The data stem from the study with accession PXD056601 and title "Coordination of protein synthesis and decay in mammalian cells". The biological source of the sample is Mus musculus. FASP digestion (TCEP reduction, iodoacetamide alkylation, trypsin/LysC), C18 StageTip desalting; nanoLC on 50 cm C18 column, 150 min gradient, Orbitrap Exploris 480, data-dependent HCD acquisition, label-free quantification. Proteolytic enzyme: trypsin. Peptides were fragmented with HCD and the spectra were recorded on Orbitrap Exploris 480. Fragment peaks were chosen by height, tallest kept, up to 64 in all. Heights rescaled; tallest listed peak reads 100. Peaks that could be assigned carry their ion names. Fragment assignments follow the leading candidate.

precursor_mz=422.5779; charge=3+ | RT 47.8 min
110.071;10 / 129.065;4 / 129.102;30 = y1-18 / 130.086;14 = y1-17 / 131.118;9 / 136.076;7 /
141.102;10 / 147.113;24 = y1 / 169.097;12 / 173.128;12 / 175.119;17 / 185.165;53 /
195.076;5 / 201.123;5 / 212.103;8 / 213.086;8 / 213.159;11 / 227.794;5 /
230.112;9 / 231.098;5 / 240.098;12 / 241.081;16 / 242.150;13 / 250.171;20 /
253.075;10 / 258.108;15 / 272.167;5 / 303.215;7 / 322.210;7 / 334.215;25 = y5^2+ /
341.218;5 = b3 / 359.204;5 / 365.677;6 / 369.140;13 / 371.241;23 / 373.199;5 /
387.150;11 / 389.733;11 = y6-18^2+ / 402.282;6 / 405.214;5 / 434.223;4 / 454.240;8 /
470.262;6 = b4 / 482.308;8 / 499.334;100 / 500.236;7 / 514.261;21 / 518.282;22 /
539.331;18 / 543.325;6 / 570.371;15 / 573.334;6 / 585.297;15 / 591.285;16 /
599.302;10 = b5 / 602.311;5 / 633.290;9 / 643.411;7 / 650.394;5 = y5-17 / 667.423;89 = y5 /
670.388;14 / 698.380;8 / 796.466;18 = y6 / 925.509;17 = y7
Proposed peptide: QVLEEIFFLK
Confidence: more likely than not